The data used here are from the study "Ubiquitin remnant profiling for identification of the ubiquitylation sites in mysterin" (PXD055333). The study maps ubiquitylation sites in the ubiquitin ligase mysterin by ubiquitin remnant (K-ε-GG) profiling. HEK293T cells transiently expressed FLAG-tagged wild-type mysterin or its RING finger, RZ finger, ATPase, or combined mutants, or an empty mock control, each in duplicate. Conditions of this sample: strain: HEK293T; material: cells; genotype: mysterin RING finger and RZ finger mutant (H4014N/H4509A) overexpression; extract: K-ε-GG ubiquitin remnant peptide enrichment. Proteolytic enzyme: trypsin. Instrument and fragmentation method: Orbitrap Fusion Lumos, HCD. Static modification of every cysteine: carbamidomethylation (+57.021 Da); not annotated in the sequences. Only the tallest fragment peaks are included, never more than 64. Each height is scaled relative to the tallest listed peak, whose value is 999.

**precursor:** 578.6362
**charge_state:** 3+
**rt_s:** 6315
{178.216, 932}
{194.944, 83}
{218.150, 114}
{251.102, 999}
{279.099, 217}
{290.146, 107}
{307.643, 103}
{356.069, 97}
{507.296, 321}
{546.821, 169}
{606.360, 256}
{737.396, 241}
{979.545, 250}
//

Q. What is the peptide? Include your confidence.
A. DYYSLIK(+114.04)MVFAAAK
P(correct): 99%

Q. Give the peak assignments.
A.
251.10,a2
507.30,y5
606.36,y6
979.55,y8
737.40,y7
279.10,b2
546.82,y9^2
218.15,y2

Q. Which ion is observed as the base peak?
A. The peak at m/z 251.102 is the ion a2, which here means the first 2 residues (DY), charge 1+, minus CO.